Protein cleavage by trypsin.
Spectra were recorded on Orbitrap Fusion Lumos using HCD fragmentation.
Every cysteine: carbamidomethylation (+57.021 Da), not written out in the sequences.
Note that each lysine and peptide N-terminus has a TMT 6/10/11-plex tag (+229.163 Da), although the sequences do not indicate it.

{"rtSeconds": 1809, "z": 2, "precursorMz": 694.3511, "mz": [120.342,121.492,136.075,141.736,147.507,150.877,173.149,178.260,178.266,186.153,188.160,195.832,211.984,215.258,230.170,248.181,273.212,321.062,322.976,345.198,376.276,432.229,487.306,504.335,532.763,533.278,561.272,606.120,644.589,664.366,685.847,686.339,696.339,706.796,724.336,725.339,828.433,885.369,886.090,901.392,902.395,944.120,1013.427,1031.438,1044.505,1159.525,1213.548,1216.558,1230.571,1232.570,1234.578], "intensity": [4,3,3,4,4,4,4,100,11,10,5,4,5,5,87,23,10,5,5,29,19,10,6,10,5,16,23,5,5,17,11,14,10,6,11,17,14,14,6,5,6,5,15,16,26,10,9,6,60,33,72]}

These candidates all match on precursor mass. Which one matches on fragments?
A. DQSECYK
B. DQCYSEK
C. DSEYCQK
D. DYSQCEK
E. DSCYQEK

Selected: C, DSEYCQK.

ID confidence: 99%
Annotated peaks: 136.075 immonium Y; 230.170 whole tag; 345.198 b1; 376.276 y1; 432.229 b2; 487.306 y2-NH3; 504.335 y2; 533.278 a3; 561.272 b3; 664.366 y3; 696.339 a4; 724.336 b4